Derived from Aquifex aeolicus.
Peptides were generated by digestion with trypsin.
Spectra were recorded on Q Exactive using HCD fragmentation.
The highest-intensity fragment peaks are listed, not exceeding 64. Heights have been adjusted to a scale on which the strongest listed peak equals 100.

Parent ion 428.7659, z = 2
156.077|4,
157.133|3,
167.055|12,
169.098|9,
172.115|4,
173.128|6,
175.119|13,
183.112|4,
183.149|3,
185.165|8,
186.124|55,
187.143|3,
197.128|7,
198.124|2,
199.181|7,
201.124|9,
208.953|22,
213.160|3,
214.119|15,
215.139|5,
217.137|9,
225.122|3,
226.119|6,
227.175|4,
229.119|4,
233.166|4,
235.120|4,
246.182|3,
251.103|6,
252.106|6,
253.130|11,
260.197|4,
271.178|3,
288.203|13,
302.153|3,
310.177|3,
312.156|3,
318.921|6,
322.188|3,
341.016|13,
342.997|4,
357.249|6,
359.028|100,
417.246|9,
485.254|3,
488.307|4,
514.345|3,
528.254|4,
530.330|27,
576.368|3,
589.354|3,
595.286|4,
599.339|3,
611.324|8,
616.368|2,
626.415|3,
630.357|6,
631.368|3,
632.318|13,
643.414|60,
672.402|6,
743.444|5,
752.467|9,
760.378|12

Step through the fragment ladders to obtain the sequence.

The 2+ precursor ion, m/z 428.7659, has neutral mass 855.517 Da.

y series, read from the C-terminus, beginning at water plus a proton (19.018):
y1 175.119: +156.101 = R
y2 288.203: +113.084 = L/I
y3 417.246: +129.043 = E
y4 530.330: +113.084 = L/I
y5 643.414: +113.084 = L/I
From: last y ion; to: whole peptide (MH+); difference: 213.11 = a gap, perhaps G + R, or N + V

Partial sequence: [gap 213.11]LLELR. Read L as L or I.

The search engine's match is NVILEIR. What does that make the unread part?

213.11: NV, 213.111 by calculation
The whole peptide comes to 855.518 Da, against 855.517 measured.

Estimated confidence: 0.99
Labelled peaks: 643.41 [y5], 186.12 [a2], 530.33 [y4], 214.12 [b2], 288.20 [y2], 175.12 [y1], 417.25 [y3], 310.18 [b3-NH3], 271.18 [y2-NH3]